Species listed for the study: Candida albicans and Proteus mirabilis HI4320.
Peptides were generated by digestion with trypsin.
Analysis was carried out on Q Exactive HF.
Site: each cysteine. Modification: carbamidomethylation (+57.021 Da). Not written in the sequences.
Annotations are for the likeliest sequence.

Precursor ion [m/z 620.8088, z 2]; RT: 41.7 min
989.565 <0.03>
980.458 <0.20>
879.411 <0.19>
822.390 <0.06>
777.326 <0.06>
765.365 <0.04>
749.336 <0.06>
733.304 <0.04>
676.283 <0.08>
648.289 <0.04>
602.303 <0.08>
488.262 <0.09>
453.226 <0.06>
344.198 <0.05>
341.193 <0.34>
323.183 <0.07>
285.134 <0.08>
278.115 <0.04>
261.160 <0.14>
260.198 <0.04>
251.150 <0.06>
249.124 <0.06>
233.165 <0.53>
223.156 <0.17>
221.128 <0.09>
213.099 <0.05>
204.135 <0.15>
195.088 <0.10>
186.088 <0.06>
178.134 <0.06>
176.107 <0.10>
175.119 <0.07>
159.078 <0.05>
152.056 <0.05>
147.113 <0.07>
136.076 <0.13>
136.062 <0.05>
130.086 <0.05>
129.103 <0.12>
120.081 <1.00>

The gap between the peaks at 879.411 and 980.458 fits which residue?
The residue mass of threonine (T) is 101.048, which matches the gap of 101.047.

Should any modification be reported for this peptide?
Nope.

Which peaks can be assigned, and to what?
{"Imm-F": 120.081, "y1-H2O": 129.103, "y1-NH3": 130.086, "Imm-Y": 136.076, "y1": 147.113, "internal TG": 159.078, "internal HG": 195.088, "y2": 204.135, "internal FT-CO": 221.128, "a2": 233.165, "internal FT": 249.124, "b2": 261.160, "internal YN": 278.115, "internal FH": 285.134, "y3-H2O": 323.183, "y3": 341.193, "b3-H2O": 344.198, "y4": 488.262, "y5": 602.303, "y6": 765.365, "y7": 822.390, "y8": 879.411, "y9": 980.458}

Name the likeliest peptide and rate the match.
IFTGGYNFHGK (0.99)

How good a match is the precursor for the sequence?
theoretical_mz=620.8091; error=-0.5 ppm.

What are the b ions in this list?
b2.

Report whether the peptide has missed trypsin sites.
Zero missed sites.